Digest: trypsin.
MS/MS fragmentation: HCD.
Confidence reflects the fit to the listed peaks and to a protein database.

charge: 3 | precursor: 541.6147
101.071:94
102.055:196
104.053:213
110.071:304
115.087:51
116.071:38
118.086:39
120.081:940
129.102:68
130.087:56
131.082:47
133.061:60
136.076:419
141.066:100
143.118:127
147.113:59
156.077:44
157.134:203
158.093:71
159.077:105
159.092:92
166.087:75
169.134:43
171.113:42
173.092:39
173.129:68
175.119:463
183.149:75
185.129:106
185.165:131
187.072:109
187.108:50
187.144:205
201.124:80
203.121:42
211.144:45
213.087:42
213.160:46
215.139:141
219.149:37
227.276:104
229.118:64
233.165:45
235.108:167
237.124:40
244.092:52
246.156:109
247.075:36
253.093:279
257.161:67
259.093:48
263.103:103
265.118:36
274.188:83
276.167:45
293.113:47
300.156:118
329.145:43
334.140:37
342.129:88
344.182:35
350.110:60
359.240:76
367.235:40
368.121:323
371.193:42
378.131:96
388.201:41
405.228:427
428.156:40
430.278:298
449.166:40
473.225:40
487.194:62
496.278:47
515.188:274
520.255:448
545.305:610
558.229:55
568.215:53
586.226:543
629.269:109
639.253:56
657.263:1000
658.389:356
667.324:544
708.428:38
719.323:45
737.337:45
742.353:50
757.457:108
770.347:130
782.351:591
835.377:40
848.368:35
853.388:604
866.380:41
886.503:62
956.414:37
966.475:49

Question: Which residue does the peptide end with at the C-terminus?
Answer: The residue is arginine (R).

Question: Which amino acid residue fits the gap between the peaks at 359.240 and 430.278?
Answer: They sit 71.038 apart, and that matches alanine (A) (residue mass 71.037).

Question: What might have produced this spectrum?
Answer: TLEETYEVLDAIAR
Assignment confidence: 0.99
Runners-up: none

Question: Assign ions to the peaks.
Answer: 175.119 (y1), 246.156 (y2), 359.240 (y3), 430.278 (y4), 545.305 (y5), 658.389 (y6), 757.457 (y7), 886.503 (y8), 215.139 (b2), 344.182 (b3), 473.225 (b4), 737.337 (b6), 866.380 (b7), 158.093 (y1-17), 719.323 (b6-18), 848.368 (b7-18), 187.144 (a2), 300.156 (internal LDA), 371.193 (internal DAIA), 102.055 (imm E), 136.076 (imm Y)

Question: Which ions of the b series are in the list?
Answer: b2, b3, b4, b6 and b7.

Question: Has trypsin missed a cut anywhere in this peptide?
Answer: No missed sites.